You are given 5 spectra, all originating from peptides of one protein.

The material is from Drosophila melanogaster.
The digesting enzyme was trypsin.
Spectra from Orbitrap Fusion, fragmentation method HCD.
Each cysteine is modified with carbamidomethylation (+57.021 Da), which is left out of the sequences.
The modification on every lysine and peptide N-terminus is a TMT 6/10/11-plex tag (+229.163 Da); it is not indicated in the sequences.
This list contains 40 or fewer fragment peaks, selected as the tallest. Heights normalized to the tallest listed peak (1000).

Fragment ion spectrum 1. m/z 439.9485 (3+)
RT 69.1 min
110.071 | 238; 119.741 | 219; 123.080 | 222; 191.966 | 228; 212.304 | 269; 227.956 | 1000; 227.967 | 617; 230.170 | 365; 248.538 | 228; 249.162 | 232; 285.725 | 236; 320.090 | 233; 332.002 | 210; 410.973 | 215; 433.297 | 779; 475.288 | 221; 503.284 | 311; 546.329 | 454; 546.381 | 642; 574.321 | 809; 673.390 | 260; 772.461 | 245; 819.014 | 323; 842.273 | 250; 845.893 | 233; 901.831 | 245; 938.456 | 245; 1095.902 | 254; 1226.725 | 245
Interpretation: ICAVVLGK [0.99]
Labelled peaks: 574.321 (b3), 433.297 (y2), 546.381 (y3), 546.329 (a3), 230.170 (tag ion), 503.284 (b2), 673.390 (b4), 772.461 (b5), 475.288 (a2)

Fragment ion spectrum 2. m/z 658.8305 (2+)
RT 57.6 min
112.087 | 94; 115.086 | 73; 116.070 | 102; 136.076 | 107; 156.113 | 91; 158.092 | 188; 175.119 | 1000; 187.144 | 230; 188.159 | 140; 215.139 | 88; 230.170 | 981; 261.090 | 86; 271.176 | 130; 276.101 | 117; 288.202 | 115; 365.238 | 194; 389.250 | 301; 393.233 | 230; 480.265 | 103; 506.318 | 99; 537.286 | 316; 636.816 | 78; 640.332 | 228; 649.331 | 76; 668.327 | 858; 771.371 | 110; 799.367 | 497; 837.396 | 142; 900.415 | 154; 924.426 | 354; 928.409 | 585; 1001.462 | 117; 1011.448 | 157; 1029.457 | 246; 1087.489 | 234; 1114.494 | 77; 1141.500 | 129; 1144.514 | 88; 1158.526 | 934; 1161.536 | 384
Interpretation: YSGMMETIR [0.99]
Labelled peaks: 175.119 (y1), 230.170 (tag ion), 668.327 (b4), 928.409 (b6), 799.367 (b5), 924.426 (y8), 537.286 (b3), 389.250 (y3), 1029.457 (b7), 393.233 (b1), 187.144 (internal TI-CO), 640.332 (a4), 365.238 (a1), 158.092 (y1-NH3), 1011.448 (b7-H2O), 900.415 (a6), 837.396 (y7), 271.176 (y2-NH3), 1001.462 (a7), 276.101 (internal SGM), 288.202 (y2), 771.371 (a5), 136.076 (imm(Y)), 480.265 (b2), 112.087 (imm(R-NH3)), 215.139 (internal TI), 261.090 (internal ME), 649.331 (y5)

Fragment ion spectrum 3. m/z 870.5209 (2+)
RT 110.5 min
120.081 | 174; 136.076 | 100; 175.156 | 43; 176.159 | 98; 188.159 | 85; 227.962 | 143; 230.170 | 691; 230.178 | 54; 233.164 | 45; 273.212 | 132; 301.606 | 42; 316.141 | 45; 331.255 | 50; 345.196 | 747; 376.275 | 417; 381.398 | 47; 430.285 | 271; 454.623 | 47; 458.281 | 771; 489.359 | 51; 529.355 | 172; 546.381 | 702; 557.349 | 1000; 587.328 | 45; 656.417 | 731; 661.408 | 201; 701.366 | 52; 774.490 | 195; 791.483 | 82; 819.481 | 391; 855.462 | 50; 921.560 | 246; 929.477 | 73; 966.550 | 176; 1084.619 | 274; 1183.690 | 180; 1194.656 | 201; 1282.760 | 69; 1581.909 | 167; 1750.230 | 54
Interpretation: DLVVYFLDGLK [0.99]
Labelled peaks: 557.349 (b3), 458.281 (b2), 345.196 (b1), 656.417 (b4), 546.381 (y3), 230.170 (tag ion), 376.275 (y1), 819.481 (b5), 1084.619 (y7), 430.285 (a2), 921.560 (y6), 1194.656 (b8), 661.408 (y4), 774.490 (y5), 1183.690 (y8), 966.550 (b6), 120.081 (imm(F)), 529.355 (a3), 136.076 (imm(Y)), 791.483 (a5), 1282.760 (y9), 489.359 (y2)

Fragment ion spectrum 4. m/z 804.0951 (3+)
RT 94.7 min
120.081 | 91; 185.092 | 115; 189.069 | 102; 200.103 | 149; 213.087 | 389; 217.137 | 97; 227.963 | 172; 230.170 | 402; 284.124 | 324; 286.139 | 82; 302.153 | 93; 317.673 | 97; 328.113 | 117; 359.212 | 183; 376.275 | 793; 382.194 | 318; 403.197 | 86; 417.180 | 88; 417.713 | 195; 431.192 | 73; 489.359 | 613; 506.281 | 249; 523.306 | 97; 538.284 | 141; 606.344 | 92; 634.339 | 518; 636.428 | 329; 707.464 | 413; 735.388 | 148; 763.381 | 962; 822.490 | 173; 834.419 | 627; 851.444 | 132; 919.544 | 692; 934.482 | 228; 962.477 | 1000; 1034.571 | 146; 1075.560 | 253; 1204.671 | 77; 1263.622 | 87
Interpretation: EFQEAQLMGLDPDAFLK [0.99]
Labelled peaks: 962.477 (b6), 763.381 (b4), 376.275 (y1), 919.544 (y6), 834.419 (b5), 489.359 (y2), 634.339 (b3), 707.464 (y4), 230.170 (tag ion), 213.087 (internal DP), 636.428 (y3), 284.124 (internal PDA), 1075.560 (b7), 506.281 (b2), 934.482 (a6), 359.212 (b1), 822.490 (y5), 200.103 (internal AQ), 735.388 (a4), 1034.571 (y7), 328.113 (internal DPD), 185.092 (internal DP-CO), 189.069 (internal MG), 302.153 (internal LMG), 606.344 (a3), 120.081 (imm(F)), 417.180 (internal MGLD), 1263.622 (b9), 286.139 (internal GLD), 1204.671 (y9), 431.192 (internal PDAF)

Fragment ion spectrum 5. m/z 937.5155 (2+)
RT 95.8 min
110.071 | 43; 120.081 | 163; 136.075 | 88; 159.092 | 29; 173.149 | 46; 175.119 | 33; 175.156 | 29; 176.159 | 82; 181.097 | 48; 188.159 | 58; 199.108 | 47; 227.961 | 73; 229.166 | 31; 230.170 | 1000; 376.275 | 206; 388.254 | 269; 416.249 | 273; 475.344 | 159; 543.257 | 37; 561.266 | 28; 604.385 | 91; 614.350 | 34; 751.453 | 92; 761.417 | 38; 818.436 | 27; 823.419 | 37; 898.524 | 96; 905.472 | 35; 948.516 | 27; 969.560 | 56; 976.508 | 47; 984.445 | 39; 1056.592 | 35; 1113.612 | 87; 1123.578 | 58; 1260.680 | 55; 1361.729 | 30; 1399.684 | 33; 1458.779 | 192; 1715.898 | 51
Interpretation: WPTFGSAFFEVK [0.99]
Labelled peaks: 230.170 (tag ion), 416.249 (b1), 388.254 (a1), 376.275 (y1), 1458.779 (y11), 120.081 (imm(F)), 475.344 (y2), 898.524 (y5), 751.453 (y4), 604.385 (y3), 1113.612 (y8), 1123.578 (b8), 969.560 (y6), 1260.680 (y9), 181.097 (internal PT-H2O), 976.508 (b7), 199.108 (internal PT), 761.417 (b4), 1056.592 (y7), 905.472 (b6), 614.350 (b3), 1399.684 (b10), 1361.729 (y10), 159.092 (imm(W)), 561.266 (internal PTFGSA), 818.436 (b5), 948.516 (a7)

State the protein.
Myosin-VIIa (ck, Q9V3Z6).